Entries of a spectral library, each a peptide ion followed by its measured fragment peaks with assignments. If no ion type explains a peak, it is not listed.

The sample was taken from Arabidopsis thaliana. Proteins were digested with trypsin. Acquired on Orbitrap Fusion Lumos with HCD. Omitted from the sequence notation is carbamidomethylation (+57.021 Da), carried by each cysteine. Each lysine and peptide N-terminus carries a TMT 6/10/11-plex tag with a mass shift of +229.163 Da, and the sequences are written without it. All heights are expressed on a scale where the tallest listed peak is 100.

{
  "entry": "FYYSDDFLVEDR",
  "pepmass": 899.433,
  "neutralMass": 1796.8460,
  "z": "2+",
  "peaks": [[112.087, 4, "immonium R-NH3"], [120.081, 21, "immonium F"], [136.076, 8, "immonium Y"], [157.109, 2, "y1-H2O"], [158.093, 9, "y1-NH3"], [175.119, 89, "y1"], [229.119, 4, "int VE"], [230.170, 87, "cleaved tag"], [261.161, 4, "int FL"], [263.103, 4, "int DF"], [273.120, 11, "y2-NH3"], [290.146, 43, "y2"], [318.094, 6, "int SDD"], [344.146, 2, "int VED"], [349.244, 33, "a1"], [376.188, 4, "int DFL"], [377.239, 53, "b1"], [378.132, 2, "int DDF"], [402.163, 4, "y3-NH3"], [419.189, 9, "y3"], [465.163, 3, "int SDDF"], [475.256, 3, "int DFLV"], [481.157, 4, "int YSDD"], [501.232, 6, "y4-NH3"], [512.307, 14, "a2"], [518.257, 8, "y4"], [540.303, 38, "b2"], [631.342, 7, "y5"], [675.371, 6, "a3"], [703.367, 18, "b3"], [761.383, 2, "y6-NH3"], [762.402, 3, "a4"], [778.410, 79, "y6"], [790.400, 8, "b4"], [875.429, 2, "y7-H2O"], [890.419, 4, "parent-H2O++"], [893.438, 47, "y7"], [905.425, 30, "b5"], [991.444, 3, "y8-NH3"], [1008.463, 7, "y8"], [1020.452, 100, "b6"], [1077.488, 4, "y9-H2O"], [1095.495, 23, "y9"], [1139.524, 8, "a7"], [1167.520, 48, "b7"], [1252.614, 3, "a8"], [1258.558, 28, "y10"], [1280.603, 28, "b8"], [1379.671, 9, "b9"], [1403.607, 3, "y11-H2O"], [1421.621, 33, "y11"], [1508.714, 5, "b10"]]
}
Match probability: 99%

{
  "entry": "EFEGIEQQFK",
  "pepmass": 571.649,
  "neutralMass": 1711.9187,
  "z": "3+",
  "peaks": [[120.081, 10, "immonium F"], [230.171, 17, "cleaved tag"], [240.098, 23, "int EQ-H2O"], [243.134, 2, "int IE"], [257.125, 4, "int QQ"], [258.109, 4, "int EQ"], [262.177, 2, "y2++"], [331.219, 2, "a1"], [334.141, 2, "int FEG"], [359.213, 8, "b1"], [359.250, 1, "y1-NH3"], [376.277, 69, "y1"], [478.287, 3, "a2"], [488.272, 1, "b2-H2O"], [506.282, 10, "b2"], [523.345, 70, "y2"], [607.330, 3, "a3"], [633.393, 3, "y3-H2O"], [634.378, 14, "y3-NH3"], [635.325, 19, "b3"], [651.404, 26, "y3"], [664.351, 2, "a4"], [674.334, 4, "b4-H2O"], [692.347, 100, "b4"], [762.437, 13, "y4-NH3"], [777.436, 24, "a5"], [779.459, 9, "y4"], [787.421, 3, "b5-H2O"], [805.431, 51, "b5"], [890.492, 3, "y5-H2O"], [906.479, 5, "a6"], [908.499, 3, "y5"], [916.462, 1, "b6-H2O"], [934.473, 30, "b6"], [1034.537, 2, "a7"], [1062.531, 6, "b7"]]
}
Match probability: 99%